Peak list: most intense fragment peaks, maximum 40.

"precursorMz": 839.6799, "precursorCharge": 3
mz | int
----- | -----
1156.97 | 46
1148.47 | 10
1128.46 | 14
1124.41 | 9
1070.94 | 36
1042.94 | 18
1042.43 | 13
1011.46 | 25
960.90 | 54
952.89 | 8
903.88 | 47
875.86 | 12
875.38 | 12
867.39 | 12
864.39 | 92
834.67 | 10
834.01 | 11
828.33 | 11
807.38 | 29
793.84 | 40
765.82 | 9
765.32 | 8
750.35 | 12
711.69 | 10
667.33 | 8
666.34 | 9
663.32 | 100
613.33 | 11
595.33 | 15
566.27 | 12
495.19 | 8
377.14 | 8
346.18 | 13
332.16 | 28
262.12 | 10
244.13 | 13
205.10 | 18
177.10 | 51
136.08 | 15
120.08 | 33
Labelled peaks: no ion series assigned
Peptide candidates: unassigned
Precursor neutral mass: 2516.018 Da

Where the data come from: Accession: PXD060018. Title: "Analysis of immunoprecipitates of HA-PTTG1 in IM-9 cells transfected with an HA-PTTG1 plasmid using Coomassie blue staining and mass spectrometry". Biological source: Homo sapiens. Conditions of this sample: strain: IM-9; material: cells; genotype: overexpression of HA-PTTG1; treatment: anti-HA immunoprecipitation (bait HA-PTTG1); extract: anti-HA agarose immunoprecipitate, SDS-PAGE gel bands. The peptides come from proteins digested with trypsin. The instrument in this experiment was LTQ Orbitrap; ions were fragmented by HCD.